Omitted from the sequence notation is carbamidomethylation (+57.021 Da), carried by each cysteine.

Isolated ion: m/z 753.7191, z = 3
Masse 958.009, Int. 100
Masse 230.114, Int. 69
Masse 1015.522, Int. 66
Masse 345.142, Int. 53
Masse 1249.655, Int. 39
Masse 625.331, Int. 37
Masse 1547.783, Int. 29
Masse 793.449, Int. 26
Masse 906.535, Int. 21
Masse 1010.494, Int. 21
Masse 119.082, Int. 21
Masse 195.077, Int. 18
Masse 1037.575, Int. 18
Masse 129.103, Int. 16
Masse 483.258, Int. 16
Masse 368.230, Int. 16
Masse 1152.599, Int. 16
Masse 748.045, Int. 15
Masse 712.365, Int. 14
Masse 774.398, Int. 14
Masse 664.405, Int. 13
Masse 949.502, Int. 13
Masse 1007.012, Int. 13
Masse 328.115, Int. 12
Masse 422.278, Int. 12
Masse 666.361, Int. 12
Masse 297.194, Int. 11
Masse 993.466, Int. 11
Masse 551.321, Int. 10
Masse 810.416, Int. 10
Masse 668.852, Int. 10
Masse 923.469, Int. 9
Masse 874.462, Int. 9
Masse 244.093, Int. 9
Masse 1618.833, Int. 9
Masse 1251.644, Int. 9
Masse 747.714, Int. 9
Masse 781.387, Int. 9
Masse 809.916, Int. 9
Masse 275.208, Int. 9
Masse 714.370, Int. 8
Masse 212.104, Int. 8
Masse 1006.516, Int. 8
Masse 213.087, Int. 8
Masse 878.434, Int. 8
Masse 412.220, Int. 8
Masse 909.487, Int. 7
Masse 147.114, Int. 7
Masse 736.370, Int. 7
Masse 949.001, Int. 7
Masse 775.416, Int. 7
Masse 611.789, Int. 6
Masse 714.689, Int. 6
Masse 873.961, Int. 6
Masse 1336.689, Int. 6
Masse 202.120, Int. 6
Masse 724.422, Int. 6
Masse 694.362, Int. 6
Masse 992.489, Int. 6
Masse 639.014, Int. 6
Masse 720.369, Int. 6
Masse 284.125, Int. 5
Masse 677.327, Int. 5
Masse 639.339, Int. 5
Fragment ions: 147.11 (y1) | 275.21 (y2) | 422.28 (y3) | 551.32 (y4) | 664.41 (y5) | 793.45 (y6) | 906.54 (y7) | 1037.58 (y8) | 1152.60 (y9) | 1249.66 (y10) | 625.33 (y10(2+)) | 1336.69 (y11) | 668.85 (y11(2+)) | 1547.78 (y13) | 774.40 (y13(2+)) | 1618.83 (y14) | 809.92 (y14(2+)) | 873.96 (y15(2+)) | 909.49 (y16(2+)) | 958.01 (y17(2+)) | 1015.52 (y18(2+)) | 230.11 (b2) | 345.14 (b3) | 712.37 (b7) | 923.47 (b9) | 1010.49 (b10) | 611.79 (b12(2+)) | 129.10 (y1-H2O) | 949.00 (y17-H2O(2+)) | 949.50 (y17-NH3(2+)) | 1006.52 (y18-H2O(2+)) | 1007.01 (y18-NH3(2+)) | 212.10 (b2-H2O) | 213.09 (b2-NH3) | 328.12 (b3-NH3) | 992.49 (b10-H2O) | 993.47 (b10-NH3) | 202.12 (a2) | 747.71 (precursor-H2O(3+)) | 748.05 (precursor-NH3(3+)) | 244.09 (QD internal) | 284.13 (DPA internal) | 297.19 (PAK internal) | 368.23 (PAKA internal) | 412.22 (DPAK internal) | 810.42 (y14(2+) isotope) | 874.46 (y15(2+) isotope)
Likeliest peptide: TQDPAKAPNSPDMLEIEFKK, 99%
Theoretical neutral mass: 2258.1253 Da
Backbone bonds with an ion: 17 of 19
Measured neutral mass: 2258.135 Da
Order not fixed by the main ion series: T1-Q2, P8-N9

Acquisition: The digesting enzyme was trypsin. Mass spectrometer: Orbitrap Fusion Lumos. Fragmentation method: HCD.